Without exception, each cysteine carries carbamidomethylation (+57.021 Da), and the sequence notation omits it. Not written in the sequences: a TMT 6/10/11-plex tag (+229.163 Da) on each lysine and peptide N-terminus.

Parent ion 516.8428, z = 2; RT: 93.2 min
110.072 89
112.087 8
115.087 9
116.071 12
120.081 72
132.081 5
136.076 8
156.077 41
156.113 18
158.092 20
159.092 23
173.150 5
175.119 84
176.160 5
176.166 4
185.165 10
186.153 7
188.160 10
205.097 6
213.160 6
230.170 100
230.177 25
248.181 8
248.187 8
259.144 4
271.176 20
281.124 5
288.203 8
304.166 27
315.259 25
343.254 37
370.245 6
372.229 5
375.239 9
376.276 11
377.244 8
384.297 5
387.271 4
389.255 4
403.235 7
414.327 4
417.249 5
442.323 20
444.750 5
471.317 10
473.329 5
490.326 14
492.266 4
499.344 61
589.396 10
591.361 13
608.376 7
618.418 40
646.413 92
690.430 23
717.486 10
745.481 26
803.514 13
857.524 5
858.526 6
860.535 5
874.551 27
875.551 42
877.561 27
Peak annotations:
mz,ion
112.087,imm R-NH3
120.081,imm F
158.092,y1-NH3
175.119,y1
185.165,VI-CO internal
205.097,GF internal
213.160,VI internal
230.170,intact tag
271.176,y2-NH3
288.203,y2
304.166,VGF internal
315.259,a1
343.254,b1
370.245,y3-NH3
387.271,y3
403.235,VGFV internal
414.327,a2
417.249,GFVI internal
442.323,b2
499.344,b3
591.361,y5
618.418,a4
646.413,b4
690.430,y6
717.486,a5
745.481,b5
Putative IDs:
1. LVGFVIR 80%
2. LVGFVLR 20%
I/L variants: identical fragment masses.
Precursor neutral mass: 1031.671 Da

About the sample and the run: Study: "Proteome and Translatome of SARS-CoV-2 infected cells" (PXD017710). Sample organism: Homo sapiens. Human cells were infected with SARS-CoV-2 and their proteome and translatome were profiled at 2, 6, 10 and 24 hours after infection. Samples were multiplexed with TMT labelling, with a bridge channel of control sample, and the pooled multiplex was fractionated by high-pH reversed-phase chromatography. Experimental condition: run type: fraction series; material: cells; fraction: 8. The proteins underwent trypsin digestion. Acquisition details: instrument Q Exactive HF, fragmentation HCD.